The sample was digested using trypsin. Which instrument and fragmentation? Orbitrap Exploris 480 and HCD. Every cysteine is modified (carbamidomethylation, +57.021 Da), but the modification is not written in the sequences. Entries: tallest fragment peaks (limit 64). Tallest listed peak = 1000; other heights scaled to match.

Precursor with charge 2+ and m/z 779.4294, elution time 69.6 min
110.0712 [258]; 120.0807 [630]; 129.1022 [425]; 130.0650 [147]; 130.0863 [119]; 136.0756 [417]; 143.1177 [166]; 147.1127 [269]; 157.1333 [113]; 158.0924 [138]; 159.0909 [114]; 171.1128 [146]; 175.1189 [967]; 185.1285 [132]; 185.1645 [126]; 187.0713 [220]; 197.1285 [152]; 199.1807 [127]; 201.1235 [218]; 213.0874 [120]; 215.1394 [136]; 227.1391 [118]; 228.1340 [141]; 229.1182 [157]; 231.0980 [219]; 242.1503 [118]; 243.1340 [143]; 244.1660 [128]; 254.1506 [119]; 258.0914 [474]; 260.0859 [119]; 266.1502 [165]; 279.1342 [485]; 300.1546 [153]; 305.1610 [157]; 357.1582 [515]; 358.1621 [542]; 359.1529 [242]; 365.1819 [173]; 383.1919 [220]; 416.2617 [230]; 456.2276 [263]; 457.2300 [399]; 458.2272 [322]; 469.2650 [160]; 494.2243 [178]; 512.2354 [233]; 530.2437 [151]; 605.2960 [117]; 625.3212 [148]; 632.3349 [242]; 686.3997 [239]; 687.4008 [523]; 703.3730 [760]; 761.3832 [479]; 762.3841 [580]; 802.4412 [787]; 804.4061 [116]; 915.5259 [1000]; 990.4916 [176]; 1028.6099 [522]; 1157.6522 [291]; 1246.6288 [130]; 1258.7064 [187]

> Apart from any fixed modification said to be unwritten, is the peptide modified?
No modifications to list.

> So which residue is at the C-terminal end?
Arginine, written R.

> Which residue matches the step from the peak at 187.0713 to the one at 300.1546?
For a gap of 113.0833, the match is leucine or isoleucine (L/I), with residue mass 113.0841.

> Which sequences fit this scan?
EGLTEILVATDVAAR
Reliability: firm, 99%

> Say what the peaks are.
158.09 [y1-17]; 175.12 [y1]; 187.07 [b2]; 242.15 [internal-VAA]; 300.15 [b3]; 383.19 [b4-18]; 416.26 [y4]; 512.24 [b5-18]; 530.24 [b5]; 625.32 [b6-18]; 632.33 [y6]; 686.40 [y13^2+]; 703.37 [y7]; 802.44 [y8]; 915.53 [y9]; 1028.61 [y10]; 1157.65 [y11]; 1258.71 [y12]

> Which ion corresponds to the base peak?
Ion y9 is the peak at m/z 915.5259: the last 9 residues (LVATDVAAR), charge 1+.

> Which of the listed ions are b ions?
b2, b3 and b5.

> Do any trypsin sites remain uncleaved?
None present.